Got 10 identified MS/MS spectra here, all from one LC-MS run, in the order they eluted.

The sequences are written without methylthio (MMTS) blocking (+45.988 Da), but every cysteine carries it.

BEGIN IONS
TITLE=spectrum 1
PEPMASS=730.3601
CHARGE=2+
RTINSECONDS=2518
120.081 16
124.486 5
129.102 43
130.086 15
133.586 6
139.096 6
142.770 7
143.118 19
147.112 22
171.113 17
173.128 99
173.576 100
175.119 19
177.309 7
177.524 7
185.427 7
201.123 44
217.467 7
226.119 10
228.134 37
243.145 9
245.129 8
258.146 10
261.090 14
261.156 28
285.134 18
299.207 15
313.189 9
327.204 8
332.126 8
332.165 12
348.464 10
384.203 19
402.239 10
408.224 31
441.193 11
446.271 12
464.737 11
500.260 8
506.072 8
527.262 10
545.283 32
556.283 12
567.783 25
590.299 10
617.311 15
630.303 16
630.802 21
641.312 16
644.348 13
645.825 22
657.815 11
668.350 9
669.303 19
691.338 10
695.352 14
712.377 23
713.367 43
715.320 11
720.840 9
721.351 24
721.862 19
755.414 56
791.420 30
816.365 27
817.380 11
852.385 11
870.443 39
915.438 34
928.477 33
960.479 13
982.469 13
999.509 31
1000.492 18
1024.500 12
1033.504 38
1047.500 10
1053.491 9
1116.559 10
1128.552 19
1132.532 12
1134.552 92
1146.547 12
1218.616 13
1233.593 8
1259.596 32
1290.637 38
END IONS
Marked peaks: 147.112: y1 +K, 261.156: y2 +N, 408.224: y3 +F, 545.283: y4 +H, 644.348: y5 +V, 791.420: y6 +F, 928.477: y7 +H, 464.737: y7^2+, 999.509: y8 +A, 500.260: y8^2+, 1128.552: y9 +E, 1259.596: y10 +M, 630.303: y10^2+, 201.123: b2 +SI, 332.165: b3 +M, 669.303: b6 +EAH, 816.365: b7 +F, 915.438: b8 +V, 129.102: y1-H2O, 130.086: y1-NH3, 243.145: y2-H2O, 173.128: a2, 721.351: precursor-H2O^2+, 332.126: int. MEA, 384.203: int. HFV, 120.081: imm F, 630.802: y10^2+ isotope
Best hit: SIMEAHFVHFNK
Reliability: confident
Could also be: -
Intensity explained: 40%

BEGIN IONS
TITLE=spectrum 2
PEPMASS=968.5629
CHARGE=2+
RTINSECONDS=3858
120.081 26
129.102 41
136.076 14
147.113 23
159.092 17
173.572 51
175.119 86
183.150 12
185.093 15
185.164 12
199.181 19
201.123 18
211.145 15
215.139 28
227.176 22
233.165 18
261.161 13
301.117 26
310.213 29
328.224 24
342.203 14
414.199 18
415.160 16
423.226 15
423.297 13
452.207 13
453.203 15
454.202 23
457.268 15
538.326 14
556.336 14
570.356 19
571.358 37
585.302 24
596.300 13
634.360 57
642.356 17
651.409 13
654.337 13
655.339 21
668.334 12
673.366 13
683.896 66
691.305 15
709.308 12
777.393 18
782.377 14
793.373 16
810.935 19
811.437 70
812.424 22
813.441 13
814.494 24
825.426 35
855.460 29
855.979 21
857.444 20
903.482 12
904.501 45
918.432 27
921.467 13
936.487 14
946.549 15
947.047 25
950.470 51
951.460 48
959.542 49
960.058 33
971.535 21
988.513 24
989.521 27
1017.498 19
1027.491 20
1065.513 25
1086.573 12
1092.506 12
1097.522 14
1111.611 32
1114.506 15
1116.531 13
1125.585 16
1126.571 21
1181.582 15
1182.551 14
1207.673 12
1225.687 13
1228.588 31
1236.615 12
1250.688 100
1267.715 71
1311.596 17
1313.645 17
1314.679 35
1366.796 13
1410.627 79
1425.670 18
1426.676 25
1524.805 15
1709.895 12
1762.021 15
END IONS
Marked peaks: 175.119: y1 +R, 571.358: y5, 814.494: y7 +SR, 1267.715: y12, 634.360: y12^2+, 1366.796: y13 +V, 683.896: y13^2+, 227.176: b2 +LL, 328.224: b3 +T, 570.356: b5 +LE, 1762.021: b17, 1250.688: y12-NH3, 310.213: b3-H2O, 423.297: b4-H2O, 651.409: b6-H2O, 199.181: a2, 960.058: precursor-NH3^2+, 342.203: int. LEV, 457.268: int. LTLE
Best hit: LLTLEVPGVAESRPSVLR
Reliability: fairly confident
Could also be: -
Intensity explained: 28%

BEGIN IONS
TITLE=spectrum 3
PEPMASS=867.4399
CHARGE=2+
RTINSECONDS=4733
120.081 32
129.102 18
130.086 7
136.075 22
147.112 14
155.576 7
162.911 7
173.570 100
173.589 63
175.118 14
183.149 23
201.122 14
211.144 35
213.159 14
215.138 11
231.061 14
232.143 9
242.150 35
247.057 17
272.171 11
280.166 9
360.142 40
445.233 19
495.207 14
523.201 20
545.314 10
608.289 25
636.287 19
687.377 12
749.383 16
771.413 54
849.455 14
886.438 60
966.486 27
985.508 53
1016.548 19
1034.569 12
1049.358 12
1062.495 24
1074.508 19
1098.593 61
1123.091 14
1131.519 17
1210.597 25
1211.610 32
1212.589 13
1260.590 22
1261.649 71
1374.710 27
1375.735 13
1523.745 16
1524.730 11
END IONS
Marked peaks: 175.118: y1 +R, 272.171: y2 +P, 771.413: y8, 886.438: y9 +D, 985.508: y10 +V, 1098.593: y11 +L, 1261.649: y12 +Y, 1523.745: y14 +CI, 211.144: b2 +LP, 360.142: b3 +C, 636.287: b5 +IY, 749.383: b6 +L, 183.149: a2, 136.075: imm Y
Best hit: LPCIYLVDSGGANLPR
Reliability: confident
Could also be: -
Intensity explained: 39%

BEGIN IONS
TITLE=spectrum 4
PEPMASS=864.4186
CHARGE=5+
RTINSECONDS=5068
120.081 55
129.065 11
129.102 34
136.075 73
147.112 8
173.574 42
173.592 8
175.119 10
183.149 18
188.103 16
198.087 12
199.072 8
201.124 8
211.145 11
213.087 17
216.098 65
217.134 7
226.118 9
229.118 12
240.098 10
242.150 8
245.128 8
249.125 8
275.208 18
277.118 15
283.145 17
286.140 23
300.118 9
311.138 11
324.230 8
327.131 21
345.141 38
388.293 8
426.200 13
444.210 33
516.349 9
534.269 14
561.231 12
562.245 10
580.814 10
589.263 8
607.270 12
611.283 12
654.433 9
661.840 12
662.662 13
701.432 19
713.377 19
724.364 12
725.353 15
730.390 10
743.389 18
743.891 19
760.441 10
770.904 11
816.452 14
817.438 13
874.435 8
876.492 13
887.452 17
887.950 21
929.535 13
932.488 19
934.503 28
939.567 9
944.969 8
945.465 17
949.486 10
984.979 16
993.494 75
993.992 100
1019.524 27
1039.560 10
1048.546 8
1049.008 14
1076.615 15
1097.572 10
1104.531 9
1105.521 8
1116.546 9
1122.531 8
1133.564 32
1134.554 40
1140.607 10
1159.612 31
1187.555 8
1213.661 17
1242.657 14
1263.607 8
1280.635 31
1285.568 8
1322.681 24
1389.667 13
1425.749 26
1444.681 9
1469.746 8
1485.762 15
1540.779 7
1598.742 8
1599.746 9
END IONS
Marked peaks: 147.112: y1 +K, 275.208: y2 +K, 388.293: y3 +L, 516.349: y5 +GA, 701.432: y7 +AN, 816.452: y8 +D, 929.535: y9 +L, 1076.615: y10 +F, 1213.661: y11 +H, 887.452: y16^2+, 944.969: y17^2+ +D, 993.494: y18^2+ +P, 662.662: y18^3+, 1389.667: y24^2+, 216.098: b2 +NT, 345.141: b3 +E, 444.210: b4 +V, 607.270: b5 +Y, 1425.749: b13, 713.377: b13^2+, 1540.779: b14 +D, 129.102: y1-H2O, 984.979: y18-NH3^2+, 1049.008: y19-NH3^2+, 1598.742: y28-H2O^2+, 198.087: b2-H2O, 199.072: b2-NH3, 327.131: b3-H2O, 426.200: b4-H2O, 589.263: b5-H2O, 874.435: b16-H2O^2+, 188.103: a2, 129.065: int. GA, 183.149: int. PI-CO, 201.124: int. LS, 211.145: int. PI, 213.087: int. DP, 226.118: int. PQ, 229.118: int. EV, 242.150: int. GAL, 249.125: int. FE-CO, 277.118: int. FE, 283.145: int. YF-CO, 300.118: int. PDS, 311.138: int. YF, 324.230: int. PIL, 561.231: int. PDSFN, 120.081: imm F, 136.075: imm Y, 887.950: y16^2+ isotope, 945.465: y17^2+ isotope, 993.992: y18^2+ isotope
Best hit: NTEVYPILSSALHDPQYFEQPDSFNPDHFLDANGALKK
Reliability: fairly confident
Could also be: -
Intensity explained: 60%

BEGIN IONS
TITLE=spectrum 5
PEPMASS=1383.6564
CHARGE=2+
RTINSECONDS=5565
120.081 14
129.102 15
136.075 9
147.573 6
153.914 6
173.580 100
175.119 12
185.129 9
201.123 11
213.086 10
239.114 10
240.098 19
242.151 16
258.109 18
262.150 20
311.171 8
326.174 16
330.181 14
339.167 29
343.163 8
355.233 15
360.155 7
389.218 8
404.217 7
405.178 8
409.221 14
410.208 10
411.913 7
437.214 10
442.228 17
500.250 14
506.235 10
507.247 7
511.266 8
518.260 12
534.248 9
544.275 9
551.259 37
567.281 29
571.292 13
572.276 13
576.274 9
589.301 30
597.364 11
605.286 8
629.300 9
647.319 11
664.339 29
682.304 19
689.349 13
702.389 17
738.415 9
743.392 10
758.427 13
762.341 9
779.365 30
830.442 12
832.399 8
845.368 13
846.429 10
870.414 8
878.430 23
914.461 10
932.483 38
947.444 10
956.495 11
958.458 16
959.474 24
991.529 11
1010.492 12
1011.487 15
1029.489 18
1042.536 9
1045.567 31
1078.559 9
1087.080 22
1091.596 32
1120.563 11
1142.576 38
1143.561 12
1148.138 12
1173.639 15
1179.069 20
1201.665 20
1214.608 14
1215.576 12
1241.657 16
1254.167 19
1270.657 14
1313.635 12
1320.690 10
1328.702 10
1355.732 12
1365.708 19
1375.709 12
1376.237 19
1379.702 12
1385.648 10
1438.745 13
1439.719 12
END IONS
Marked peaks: 404.217: y3 +QEK, 567.281: y4 +Y, 682.304: y5 +D, 845.368: y6 +Y, 958.458: y7 +L, 1029.489: y8 +A, 1142.576: y9 +L, 1241.657: y10 +V, 1179.069: y20^2+, 240.098: b2 +[Gln->pyro-Glu]-QQ, 339.167: b3 +V, 410.208: b4 +A, 507.247: b5 +P, 129.102: y1-H2O, 1011.487: y8-H2O, 311.171: a3, 136.075: imm Y
Best hit: [Gln->pyro-Glu]-QQVAPMDDETGKELVLALYDYQEK
Reliability: confident
Could also be: -
Intensity explained: 19%

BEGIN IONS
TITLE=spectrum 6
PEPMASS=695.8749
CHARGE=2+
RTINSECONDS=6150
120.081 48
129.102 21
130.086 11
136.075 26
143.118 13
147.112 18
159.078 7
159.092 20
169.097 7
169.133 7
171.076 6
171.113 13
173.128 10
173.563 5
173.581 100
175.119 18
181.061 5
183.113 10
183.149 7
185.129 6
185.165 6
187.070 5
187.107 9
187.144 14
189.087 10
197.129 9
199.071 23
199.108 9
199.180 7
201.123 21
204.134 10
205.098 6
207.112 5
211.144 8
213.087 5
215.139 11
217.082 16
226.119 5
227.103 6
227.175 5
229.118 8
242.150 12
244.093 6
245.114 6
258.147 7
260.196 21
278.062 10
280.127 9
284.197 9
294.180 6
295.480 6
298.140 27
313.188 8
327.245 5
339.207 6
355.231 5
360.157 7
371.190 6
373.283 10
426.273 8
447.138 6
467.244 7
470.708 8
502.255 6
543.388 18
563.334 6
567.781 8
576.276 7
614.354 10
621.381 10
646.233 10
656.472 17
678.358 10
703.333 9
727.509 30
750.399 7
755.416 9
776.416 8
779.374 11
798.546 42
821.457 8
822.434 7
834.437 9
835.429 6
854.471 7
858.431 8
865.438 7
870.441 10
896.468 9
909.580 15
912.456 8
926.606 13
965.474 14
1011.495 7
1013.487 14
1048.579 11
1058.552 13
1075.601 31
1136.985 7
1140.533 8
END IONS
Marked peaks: 147.112: y1 +K, 260.196: y2 +L, 373.283: y3 +I, 543.388: y5 +GL, 656.472: y6 +L, 727.509: y7 +A, 798.546: y8 +A, 926.606: y9 +Q, 1075.601: y10 +C, 217.082: b2 +ES, 129.102: y1-H2O, 130.086: y1-NH3, 909.580: y9-NH3, 199.071: b2-H2O, 298.140: b3-H2O, 447.138: b4-H2O, 646.233: b6-H2O, 189.087: a2, 242.150: int. ALG, 284.197: int. LGL, 313.188: int. AALG
Best hit: ESVCQAALGLILK
Reliability: confident
Could also be: -
Intensity explained: 31%

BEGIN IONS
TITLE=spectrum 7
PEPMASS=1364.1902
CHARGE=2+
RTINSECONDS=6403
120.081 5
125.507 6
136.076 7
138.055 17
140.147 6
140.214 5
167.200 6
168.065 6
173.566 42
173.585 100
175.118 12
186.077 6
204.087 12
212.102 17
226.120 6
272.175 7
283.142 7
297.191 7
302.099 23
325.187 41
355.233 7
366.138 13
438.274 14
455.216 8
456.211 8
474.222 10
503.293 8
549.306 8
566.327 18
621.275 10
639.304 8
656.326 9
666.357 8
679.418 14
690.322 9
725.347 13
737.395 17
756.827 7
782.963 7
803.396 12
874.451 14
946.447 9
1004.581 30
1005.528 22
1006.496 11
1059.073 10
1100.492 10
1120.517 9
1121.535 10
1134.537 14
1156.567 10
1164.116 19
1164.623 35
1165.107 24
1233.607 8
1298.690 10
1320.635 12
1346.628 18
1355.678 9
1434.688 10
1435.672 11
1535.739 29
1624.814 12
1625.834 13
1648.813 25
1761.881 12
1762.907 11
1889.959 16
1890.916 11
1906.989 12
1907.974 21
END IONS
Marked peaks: 175.118: y1 +R, 503.293: y4 +TVQ, 666.357: y5 +Y, 737.395: y6 +A, 874.451: y7 +H, 1134.537: y9 +EM, 1233.607: y10 +V, 1320.635: y11 +S, 1434.688: y12 +N, 1535.739: y13 +T, 1648.813: y14 +I, 1761.881: y15 +L, 1889.959: y16 +Q, 1164.116: y20^2+, 302.099: b3 +DDA, 725.347: b7, 1355.678: precursor-NH3^2+, 325.187: int. PNL, 355.233: int. LIQ, 438.274: int. PNLI, 566.327: int. PNLIQ, 679.418: int. PNLIQL, 136.076: imm Y, 1164.623: y20^2+ isotope
Best hit: DDAVPNLIQLITNSVEMHAYTVQR
Reliability: confident
Could also be: -
Intensity explained: 38%

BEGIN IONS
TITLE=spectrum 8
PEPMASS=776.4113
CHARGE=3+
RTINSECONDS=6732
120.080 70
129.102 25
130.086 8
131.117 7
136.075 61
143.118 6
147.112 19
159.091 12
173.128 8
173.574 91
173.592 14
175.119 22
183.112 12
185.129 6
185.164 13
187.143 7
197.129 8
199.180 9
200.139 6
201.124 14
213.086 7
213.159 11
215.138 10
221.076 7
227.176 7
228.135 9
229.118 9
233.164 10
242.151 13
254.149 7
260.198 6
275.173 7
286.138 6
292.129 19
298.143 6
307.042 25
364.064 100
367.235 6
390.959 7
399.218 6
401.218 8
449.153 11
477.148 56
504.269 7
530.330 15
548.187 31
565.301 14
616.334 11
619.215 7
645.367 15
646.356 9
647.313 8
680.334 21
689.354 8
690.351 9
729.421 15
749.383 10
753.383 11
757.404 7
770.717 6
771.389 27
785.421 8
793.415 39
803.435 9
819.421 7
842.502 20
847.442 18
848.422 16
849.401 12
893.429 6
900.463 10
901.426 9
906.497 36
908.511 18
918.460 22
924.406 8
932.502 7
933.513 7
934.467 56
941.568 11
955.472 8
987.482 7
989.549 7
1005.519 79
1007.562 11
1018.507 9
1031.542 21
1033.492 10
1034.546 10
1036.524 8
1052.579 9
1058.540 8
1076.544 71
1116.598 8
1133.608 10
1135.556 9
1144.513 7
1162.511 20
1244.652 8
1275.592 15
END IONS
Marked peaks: 147.112: y1 +K, 260.198: y2 +L, 565.301: y5 +SM[Oxidation]A, 680.334: y6 +D, 793.415: y7 +I, 906.497: y8 +L, 1133.608: y10 +QV, 229.118: b2 +EV, 771.389: b7, 918.460: b8 +F, 1031.542: b9 +L, 129.102: y1-H2O, 130.086: y1-NH3, 616.334: y6-CH4SO, 842.502: y8-CH4SO, 941.568: y9-CH4SO, 1116.598: y10-NH3, 753.383: b7-H2O, 901.426: b8-NH3, 201.124: a2, 286.138: int. DVA, 120.080: imm F, 136.075: imm Y
Best hit: EVKDVAEFLYQVLIDSM[Oxidation]ALK
Reliability: confident
Could also be: -
Intensity explained: 29%

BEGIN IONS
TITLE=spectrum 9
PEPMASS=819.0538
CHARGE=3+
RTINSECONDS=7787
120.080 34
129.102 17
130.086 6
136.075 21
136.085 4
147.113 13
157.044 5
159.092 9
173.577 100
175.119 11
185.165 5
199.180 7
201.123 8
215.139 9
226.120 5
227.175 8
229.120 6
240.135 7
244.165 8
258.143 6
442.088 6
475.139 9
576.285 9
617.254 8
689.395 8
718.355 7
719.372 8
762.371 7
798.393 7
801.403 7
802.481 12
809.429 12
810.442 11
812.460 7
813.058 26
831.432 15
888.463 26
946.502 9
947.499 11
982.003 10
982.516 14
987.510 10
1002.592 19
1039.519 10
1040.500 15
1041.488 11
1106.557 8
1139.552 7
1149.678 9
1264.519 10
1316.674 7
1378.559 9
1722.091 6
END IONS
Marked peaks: 175.119: y1 +R, 718.355: y6, 831.432: y7 +I, 888.463: y8 +G, 987.510: y9 +V, 227.175: b2 +LL, 1106.557: b11, 199.180: a2, 813.058: precursor-H2O^3+, 240.135: int. ASV-H2O, 258.143: int. ASV, 120.080: imm F
Best hit: LLGDASVSFTDNCVVGIQANTER
Reliability: fairly confident
Could also be: QCVDSTLTEEDKIHATTFIEK with an M+1 precursor - doubtful
Different peptides fit this precursor.
Intensity explained: 26%

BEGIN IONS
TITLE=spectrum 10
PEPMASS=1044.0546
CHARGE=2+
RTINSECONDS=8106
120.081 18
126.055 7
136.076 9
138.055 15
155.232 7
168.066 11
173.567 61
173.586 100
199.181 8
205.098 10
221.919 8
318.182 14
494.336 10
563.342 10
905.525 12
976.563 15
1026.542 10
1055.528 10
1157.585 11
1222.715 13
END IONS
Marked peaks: 563.342: y5, 905.525: y9, 976.563: y10 +A, 1222.715: y12 +FV, 205.098: b2 +GF, 318.182: b3 +L, 120.081: imm F
Best hit: GFLLDGDFFVAASLATTLTK
Reliability: fairly confident
Could also be: -
Intensity explained: 25%

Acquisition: The sample comes from Mus musculus. Sample details: material: lacrimal gland; strain: BALB/c; health: healthy control; time: 38 weeks of age; extract: urea lysate, S-Trap tryptic digest. Proteolysis: trypsin. Acquisition details: instrument Orbitrap Fusion ETD, fragmentation HCD.